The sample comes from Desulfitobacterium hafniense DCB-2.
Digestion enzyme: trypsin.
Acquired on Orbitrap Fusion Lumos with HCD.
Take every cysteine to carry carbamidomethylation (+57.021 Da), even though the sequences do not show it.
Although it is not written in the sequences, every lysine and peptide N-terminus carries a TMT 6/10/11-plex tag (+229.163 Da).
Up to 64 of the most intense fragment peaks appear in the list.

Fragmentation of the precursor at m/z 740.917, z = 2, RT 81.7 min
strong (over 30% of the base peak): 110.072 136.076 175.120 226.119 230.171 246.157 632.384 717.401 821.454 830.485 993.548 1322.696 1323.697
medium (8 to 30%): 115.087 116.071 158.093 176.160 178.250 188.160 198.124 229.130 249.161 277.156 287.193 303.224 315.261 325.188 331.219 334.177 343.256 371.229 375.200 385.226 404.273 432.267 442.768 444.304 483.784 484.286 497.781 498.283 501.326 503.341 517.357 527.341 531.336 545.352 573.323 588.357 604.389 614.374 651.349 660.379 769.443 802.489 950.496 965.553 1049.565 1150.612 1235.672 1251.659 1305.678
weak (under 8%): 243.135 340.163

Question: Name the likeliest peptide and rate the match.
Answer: TTVQ[Deamidated]GIYIEAR
Match probability: 0.99

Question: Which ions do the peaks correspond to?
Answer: 230.17 cleaved tag | 717.40 b5 | 246.16 y2 | 830.49 b6 | 632.38 a4 | 175.12 y1 | 993.55 b7 | 136.08 immonium Y | 821.45 y7 | 432.27 b2 | 331.22 b1 | 802.49 a6 | 660.38 b4 | 1150.61 y10 | 303.22 a1 | 950.50 y8 | 158.09 y1-NH3 | 531.34 b3 | 249.16 int(IY-CO) | 1049.57 y9 | 503.34 a3 | 229.13 y2-NH3 | 375.20 y3 | 277.16 int(IY) | 1235.67 b9 | 651.35 y5 | 404.27 a2 | 965.55 a7 | 334.18 int(GIY) | 243.14 int(IE)

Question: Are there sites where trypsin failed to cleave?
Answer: None were missed.

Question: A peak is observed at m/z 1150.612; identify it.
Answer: The ion observed at m/z 1150.612 is y10. It represents the last 10 residues (TVQGIYIEAR), charge 1+.

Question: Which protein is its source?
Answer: UPF0251 protein Dhaf_1981 (Dhaf_1981, B8FRA6), residues 64 to 74.